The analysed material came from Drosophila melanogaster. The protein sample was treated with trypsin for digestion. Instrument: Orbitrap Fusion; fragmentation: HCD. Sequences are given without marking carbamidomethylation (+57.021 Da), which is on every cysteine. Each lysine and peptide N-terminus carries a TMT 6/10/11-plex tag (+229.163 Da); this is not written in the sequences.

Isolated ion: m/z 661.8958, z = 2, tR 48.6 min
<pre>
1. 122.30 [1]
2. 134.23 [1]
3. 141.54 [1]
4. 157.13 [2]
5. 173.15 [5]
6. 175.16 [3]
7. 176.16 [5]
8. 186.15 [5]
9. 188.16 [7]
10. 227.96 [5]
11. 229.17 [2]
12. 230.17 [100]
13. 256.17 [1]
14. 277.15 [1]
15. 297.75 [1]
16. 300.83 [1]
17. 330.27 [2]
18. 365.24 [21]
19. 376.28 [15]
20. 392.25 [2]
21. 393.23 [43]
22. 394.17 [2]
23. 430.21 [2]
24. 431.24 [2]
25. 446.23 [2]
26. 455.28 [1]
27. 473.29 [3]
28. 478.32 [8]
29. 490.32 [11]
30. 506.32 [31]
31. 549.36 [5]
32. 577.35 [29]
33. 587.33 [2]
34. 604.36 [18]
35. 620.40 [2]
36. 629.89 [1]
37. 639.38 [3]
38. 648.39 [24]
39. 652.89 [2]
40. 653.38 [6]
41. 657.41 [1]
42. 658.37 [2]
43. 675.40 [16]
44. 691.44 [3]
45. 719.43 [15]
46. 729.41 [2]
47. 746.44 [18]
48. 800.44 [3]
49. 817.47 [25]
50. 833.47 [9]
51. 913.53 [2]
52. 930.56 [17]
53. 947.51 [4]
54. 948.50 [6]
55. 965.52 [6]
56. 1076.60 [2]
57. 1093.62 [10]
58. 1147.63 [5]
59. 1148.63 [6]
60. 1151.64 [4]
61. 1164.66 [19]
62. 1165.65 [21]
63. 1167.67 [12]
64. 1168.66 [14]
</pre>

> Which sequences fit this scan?
1. YLAAANNK (0.99)

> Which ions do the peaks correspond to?
230.17,cleaved tag
256.17,int(LAA)
365.24,a1
376.28,y1
393.23,b1
473.29,y2-NH3
478.32,a2
490.32,y2
506.32,b2
549.36,a3
577.35,b3
587.33,y3-NH3
604.36,y3
620.40,a4
648.39,b4
652.89,p-H2O^2
653.38,p-NH3^2
658.37,y4-NH3
675.40,y4
691.44,a5
719.43,b5
729.41,y5-NH3
746.44,y5
800.44,y6-NH3
817.47,y6
833.47,b6
913.53,y7-NH3
930.56,y7
947.51,b7